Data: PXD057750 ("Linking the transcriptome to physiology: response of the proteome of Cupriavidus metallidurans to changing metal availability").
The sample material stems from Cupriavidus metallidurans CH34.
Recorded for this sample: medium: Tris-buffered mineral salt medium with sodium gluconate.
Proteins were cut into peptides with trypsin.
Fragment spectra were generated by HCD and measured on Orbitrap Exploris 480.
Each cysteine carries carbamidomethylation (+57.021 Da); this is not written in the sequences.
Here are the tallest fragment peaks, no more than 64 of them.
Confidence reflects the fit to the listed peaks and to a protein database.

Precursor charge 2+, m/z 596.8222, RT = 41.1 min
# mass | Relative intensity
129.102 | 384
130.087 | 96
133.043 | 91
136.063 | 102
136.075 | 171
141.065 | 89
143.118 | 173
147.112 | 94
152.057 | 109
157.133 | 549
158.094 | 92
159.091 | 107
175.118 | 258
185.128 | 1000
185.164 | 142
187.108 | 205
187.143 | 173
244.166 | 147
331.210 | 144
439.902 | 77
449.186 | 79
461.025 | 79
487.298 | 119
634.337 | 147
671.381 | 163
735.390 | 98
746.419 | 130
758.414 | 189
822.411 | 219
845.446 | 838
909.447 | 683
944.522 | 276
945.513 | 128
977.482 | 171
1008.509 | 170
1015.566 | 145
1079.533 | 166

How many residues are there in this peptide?
The peptide is 12 residues long.

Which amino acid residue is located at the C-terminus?
The residue is arginine (R).

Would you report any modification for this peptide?
Yes: oxidation on M7.

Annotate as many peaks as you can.
175.118 [y1 +R]; 331.210 [y3 +GV]; 487.298 [y5 +GV]; 634.337 [y6 +M(ox)]; 735.390 [y7 +T]; 822.411 [y8 +S]; 909.447 [y9 +S]; 1008.509 [y10 +V]; 1079.533 [y11 +A]; 185.128 [b2 +IA]; 158.094 [y1-NH3]; 671.381 [y7-CH4SO]; 758.414 [y8-CH4SO]; 845.446 [y9-CH4SO]; 157.133 [a2]; 187.108 [internal VS]

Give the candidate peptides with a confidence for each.
* IAVSSTM(ox)GVGVR (99%)

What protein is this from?
Large ribosomal subunit protein uL1 (rplA, Q1LI17), residues 212 to 223.

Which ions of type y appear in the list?
y1, y3, y5, y6, y7, y8, y9, y10 and y11.

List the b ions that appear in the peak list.
b2.